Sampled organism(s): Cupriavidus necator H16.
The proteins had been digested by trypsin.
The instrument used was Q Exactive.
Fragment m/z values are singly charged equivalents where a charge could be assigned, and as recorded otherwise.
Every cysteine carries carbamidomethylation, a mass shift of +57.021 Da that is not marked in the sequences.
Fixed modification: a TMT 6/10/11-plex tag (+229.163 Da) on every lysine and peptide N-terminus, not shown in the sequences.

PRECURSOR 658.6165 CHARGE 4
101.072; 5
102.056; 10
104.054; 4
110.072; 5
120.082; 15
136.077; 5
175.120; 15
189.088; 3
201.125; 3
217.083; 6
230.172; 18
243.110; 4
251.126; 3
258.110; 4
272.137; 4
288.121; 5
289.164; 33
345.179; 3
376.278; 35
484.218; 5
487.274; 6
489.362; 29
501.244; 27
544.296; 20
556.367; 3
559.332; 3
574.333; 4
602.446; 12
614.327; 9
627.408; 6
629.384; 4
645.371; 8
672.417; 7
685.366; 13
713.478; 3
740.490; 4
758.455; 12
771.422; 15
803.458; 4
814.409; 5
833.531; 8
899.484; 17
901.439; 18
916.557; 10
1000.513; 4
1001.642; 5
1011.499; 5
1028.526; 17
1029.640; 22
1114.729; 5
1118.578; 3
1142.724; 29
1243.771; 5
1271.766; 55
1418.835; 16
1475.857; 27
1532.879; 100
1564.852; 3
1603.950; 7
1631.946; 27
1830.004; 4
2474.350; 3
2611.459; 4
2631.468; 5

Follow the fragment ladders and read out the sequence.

Charge 4+ and m/z 658.6165 put the neutral mass of the precursor at 2630.437 Da.

y series (read from the C-terminus; start 19.018, water plus a proton):
y1 175.120: +156.102 = R
y2 289.164: +114.044 = N
y4 501.244: +212.080 = a gap that may be D + P (this step gives no order)
y5 614.327: +113.083 = L/I
y6 685.366: +71.039 = A
y7 814.409: +129.043 = E
y8 901.439: +87.030 = S
y9 1000.513: +99.074 = V
From the last y ion to the whole peptide (MH+): 1630.93 = residues left unassigned

b-ion series, N-terminus onward, starting at 1.007 (a proton):
b ion 916.557: +915.550 = residues left unassigned
b ion 1029.640: +113.083 = L/I
b ion 1142.724: +113.084 = L/I
b ion 1271.766: +129.042 = E
b ion 1418.835: +147.069 = F
b ion 1475.857: +57.022 = G
b ion 1532.879: +57.022 = G
b ion 1631.946: +99.067 = V

Sequence with mass gaps: <915.550>LLEFGGVVSEAL<212.080>NR. Each L may be isoleucine.

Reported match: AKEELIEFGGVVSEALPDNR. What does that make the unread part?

915.550 Da is [+229.1629]-AK[+229.1629]EE, whose residues add up to 915.543.
212.080 Da is PD, whose residues add up to 212.080.
Its calculated mass is 2630.432 Da, and the precursor gives 2630.437.

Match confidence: secure
Assignments: imm(E) 102.056, imm(F) 120.082, y1 175.120, int. SE-CO 189.088, int. SE 217.083, tag ion 230.172, y4²⁺ 251.126, y2-NH3 272.137, int. SEA 288.121, y2 289.164, y4-NH3 484.218, y4 501.244, y5 614.327, y6 685.366, y7 814.409, y8 901.439, b4 916.557, y9 1000.513, a5 1001.642, b5 1029.640, a6 1114.729, b6 1142.724, a7 1243.771, b7 1271.766, b8 1418.835, b9 1475.857, b10 1532.879, a11 1603.950, b11 1631.946, precursor 2631.468